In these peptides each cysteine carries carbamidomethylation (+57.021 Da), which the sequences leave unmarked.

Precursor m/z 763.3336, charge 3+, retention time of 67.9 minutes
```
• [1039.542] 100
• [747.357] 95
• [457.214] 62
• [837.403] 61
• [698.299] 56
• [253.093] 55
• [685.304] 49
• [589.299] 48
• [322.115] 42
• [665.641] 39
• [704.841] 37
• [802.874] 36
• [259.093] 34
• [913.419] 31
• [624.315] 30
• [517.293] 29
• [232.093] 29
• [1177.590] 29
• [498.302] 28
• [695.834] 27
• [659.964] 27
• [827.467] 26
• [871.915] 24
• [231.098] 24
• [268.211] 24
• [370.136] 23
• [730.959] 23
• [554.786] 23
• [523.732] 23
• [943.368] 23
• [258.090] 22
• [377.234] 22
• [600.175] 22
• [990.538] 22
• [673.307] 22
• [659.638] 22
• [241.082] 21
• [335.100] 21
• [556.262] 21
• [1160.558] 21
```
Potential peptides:
  EEPLSEEEPCTSTAIAS[Phospho]PEK[Label:2H(4)] 0.80
Measured neutral mass: 2286.979 Da
Assigned peaks: 231.098 [a2]; 241.082 [b2-18]; 259.093 [b2]; 377.234 [y3]; 517.293 [y5-98]; 556.262 [b5]; 624.315 [y12-98(2+)]; 673.307 [y12(2+)]; 685.304 [b6]; 990.538 [y10-98]

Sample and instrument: The sample was prepared from Homo sapiens. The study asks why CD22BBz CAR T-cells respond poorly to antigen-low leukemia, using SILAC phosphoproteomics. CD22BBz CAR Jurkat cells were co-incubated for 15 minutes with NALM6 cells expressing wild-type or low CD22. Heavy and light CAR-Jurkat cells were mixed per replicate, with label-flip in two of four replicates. Sample details: strain: Jurkat (CD22BBz CAR clone) co-incubated with NALM6; material: cells; time: 15 min co-incubation; extract: phosphopeptides (TiO2 and Fe-NTA enrichment); fraction: high pH fraction 5. The sample was digested using trypsin. Precursors were fragmented using HCD; instrument: Q Exactive HF-X.